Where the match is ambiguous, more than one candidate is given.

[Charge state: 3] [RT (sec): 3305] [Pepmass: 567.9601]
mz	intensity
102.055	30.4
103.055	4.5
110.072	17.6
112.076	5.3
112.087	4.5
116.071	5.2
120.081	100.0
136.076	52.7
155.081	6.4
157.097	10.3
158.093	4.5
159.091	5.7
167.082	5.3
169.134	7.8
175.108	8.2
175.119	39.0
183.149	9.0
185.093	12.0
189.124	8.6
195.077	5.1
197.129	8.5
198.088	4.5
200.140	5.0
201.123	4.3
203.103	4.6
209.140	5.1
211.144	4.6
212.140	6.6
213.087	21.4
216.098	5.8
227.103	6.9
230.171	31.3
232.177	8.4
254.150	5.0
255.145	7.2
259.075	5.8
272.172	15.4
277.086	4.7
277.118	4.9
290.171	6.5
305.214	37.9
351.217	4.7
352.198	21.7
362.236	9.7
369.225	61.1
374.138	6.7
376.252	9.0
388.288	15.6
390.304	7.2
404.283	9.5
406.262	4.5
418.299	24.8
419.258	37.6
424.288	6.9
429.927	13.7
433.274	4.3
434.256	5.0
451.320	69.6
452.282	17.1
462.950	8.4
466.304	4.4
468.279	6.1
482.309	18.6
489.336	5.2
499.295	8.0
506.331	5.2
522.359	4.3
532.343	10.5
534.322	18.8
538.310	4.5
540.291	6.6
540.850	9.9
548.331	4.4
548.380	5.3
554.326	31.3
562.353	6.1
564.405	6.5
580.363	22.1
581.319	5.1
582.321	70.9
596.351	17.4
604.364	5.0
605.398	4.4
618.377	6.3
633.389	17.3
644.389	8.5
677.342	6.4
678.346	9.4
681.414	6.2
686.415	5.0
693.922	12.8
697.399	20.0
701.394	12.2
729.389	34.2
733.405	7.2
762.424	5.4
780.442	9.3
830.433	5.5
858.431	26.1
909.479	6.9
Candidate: (+304.21)-GGYFEM(+15.99)TNLPPR
How sure: toss-up
Alternative assignments: (+304.21)-GGYFEM(+15.99)TNIPPR [long shot]
Assignments, assuming the first: Imm-E 102.055 | Imm-R-NH3 112.087 | Imm-F 120.081 | Imm-Y 136.076 | y1-NH3 158.093 | y1 175.119 | int LP-CO 183.149 | int TN-H2O 198.088 | int LP 211.144 | int TN 216.098 | y2-NH3 255.145 | int EM(+15.99)-H2O 259.075 | y2 272.172 | int EM(+15.99) 277.086 | int FE 277.118 | whole tag 305.214 | y3-H2O 351.217 | y3-NH3 352.198 | b1 362.236 | y3 369.225 | b2 419.258 | y4 482.309 | a3 554.326 | b3 582.321 | y5 596.351 | y6 697.399 | a4 701.394 | b4 729.389 | a5 830.433 | b5 858.431 | y8-CH4SO 909.479

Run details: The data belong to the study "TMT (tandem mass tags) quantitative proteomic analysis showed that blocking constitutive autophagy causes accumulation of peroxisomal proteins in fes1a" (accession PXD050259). Material from Arabidopsis thaliana was analysed. Conditions of this sample: material: seedlings; medium: MS solid medium. The sample was digested using trypsin. How were the spectra acquired? On Q Exactive HF, using HCD.